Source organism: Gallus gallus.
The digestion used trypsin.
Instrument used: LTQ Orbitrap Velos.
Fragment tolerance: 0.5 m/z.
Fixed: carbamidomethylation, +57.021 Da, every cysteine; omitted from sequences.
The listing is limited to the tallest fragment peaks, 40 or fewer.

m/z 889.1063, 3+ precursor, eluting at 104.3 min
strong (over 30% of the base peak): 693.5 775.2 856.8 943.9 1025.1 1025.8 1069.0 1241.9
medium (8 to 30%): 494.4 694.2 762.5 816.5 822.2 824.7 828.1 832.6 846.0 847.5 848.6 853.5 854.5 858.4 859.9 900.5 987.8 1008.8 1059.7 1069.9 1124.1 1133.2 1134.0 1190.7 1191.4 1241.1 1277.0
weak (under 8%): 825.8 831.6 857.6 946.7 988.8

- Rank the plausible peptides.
  IATDESYSSYYPDADYPLVKVLR
Confidence: almost certain

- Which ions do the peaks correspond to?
  y7 824.7, y8 +Y 987.8, y8(2+) 494.4, y12(2+) 693.5, y13(2+) +Y 775.2, y14(2+) +Y 856.8, y16(2+) +SS 943.9, y17(2+) +Y 1025.1, y18(2+) +S 1069.0, y19(2+) +E 1133.2, y20(2+) +D 1190.7, y21(2+) +T 1241.1, y21(3+) 828.1, y22(2+) +A 1277.0, y14-H2O(2+) 847.5, y18-H2O(2+) 1059.7, y19-H2O(2+) 1124.1, y7+i 825.8

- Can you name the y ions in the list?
  y7, y8, y12, y13, y14, y16, y17, y18, y19, y20, y21 and y22.

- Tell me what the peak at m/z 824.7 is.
  m/z 824.7 is labelled y7, which refers to the last 7 residues (PLVKVLR), charge 1+.